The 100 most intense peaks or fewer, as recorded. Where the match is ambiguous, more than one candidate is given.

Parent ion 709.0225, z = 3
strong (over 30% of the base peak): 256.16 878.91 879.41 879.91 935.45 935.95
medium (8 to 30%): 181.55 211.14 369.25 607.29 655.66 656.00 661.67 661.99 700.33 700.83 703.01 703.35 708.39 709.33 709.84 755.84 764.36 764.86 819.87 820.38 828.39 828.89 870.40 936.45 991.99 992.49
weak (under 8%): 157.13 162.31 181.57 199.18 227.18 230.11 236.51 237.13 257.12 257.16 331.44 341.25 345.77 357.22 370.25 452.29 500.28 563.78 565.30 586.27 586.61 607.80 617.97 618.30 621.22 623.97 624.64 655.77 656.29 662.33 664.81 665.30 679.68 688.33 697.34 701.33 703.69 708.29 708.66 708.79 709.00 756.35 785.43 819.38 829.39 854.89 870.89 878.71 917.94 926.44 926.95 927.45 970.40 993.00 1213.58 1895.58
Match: AALLTQQADSPEDREPQQK - almost certain, 99%
Modifications: none
Theoretical neutral mass: 2124.0447 Da
Mass error: +0.4 ppm
Explained intensity: 76%
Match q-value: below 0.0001
Taxon: Mus musculus
Matched peaks: 199.18 -> int(LL-CO), 227.18 -> int(LL), 230.11 -> int(TQ), 256.16 -> b3, 257.12 -> int(QQ), 341.25 -> a4, 369.25 -> b4, 370.25 -> b4 iso1, 452.29 -> b5-H2O, 500.28 -> y4, 563.78 -> y9(2+), 607.29 -> y10(2+), 607.80 -> y10(2+) iso1, 623.97 -> y16(3+), 656.29 -> y11-NH3(2+), 661.67 -> y17(3+), 664.81 -> y11(2+), 665.30 -> y11(2+) iso1, 700.33 -> y12(2+), 700.83 -> y12(2+) iso1, 701.33 -> y12(2+) iso2, 703.01 -> p-H2O(3+), 703.35 -> p-H2O(3+) iso1, 703.69 -> p-H2O(3+) iso2, 755.84 -> y13-NH3(2+), 756.35 -> y13-NH3(2+) iso1, 764.36 -> y13(2+), 764.86 -> y13(2+) iso1, 819.38 -> y14-H2O(2+), 819.87 -> y14-NH3(2+), 820.38 -> y14-NH3(2+) iso1, 828.39 -> y14(2+), 828.89 -> y14(2+) iso1, 829.39 -> y14(2+) iso2, 870.40 -> y15-NH3(2+), 870.89 -> y15-NH3(2+) iso1, 878.91 -> y15(2+), 879.41 -> y15(2+) iso1, 879.91 -> y15(2+) iso2, 926.44 -> y16-H2O(2+), 935.45 -> y16(2+), 935.95 -> y16(2+) iso1, 936.45 -> y16(2+) iso2, 991.99 -> y17(2+), 992.49 -> y17(2+) iso1, 993.00 -> y17(2+) iso2, 1213.58 -> y10

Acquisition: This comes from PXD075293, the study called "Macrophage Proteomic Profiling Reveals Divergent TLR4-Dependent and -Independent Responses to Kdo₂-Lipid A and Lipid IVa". Derived from Mus musculus. Proteins were proteolysed with trypsin. The mass spectrometer used was LTQ Orbitrap Elite, with HCD as the fragmentation method.